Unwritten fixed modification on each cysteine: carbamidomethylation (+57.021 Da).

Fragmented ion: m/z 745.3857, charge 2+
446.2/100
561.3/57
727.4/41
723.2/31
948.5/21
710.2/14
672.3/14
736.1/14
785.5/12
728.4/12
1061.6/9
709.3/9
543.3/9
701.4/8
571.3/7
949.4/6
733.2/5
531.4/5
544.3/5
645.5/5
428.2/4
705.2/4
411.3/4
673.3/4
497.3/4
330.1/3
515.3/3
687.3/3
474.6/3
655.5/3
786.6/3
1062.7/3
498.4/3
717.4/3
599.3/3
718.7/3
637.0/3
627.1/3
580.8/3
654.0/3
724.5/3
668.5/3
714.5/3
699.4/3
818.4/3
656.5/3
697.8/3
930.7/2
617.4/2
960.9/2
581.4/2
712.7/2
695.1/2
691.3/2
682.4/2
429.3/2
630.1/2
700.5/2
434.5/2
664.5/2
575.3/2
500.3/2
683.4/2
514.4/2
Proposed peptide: AEEVLYITHATSR [secure]
PTMs: none; Share of listed intensity explained: 25%; Bonds covered: 7 of 12; Precursor neutral mass: 1488.757 Da; Stretches of unproven order: H9-R13
Assigned peaks: b3 = 330.1; b4-H2O = 411.3; b4 = 429.3; a5 = 514.4; y5 = 571.3; y6 = 672.3; y6 iso1 = 673.3; b6-H2O = 687.3; y12++ = 710.2; p-H2O++ = 736.1; y7 = 785.5; y7 iso1 = 786.6; b7 = 818.4; y8 = 948.5; y8 iso1 = 949.4; y9 = 1061.6; y9 iso1 = 1062.7

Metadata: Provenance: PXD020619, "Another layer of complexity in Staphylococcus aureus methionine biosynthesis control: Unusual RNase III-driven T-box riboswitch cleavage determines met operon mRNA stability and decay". The sample is from Staphylococcus aureus subsp. aureus str. Newman. Enzyme used for proteolysis: trypsin. Fragment ions were generated by CID. Fragment tolerance: 0.5 m/z.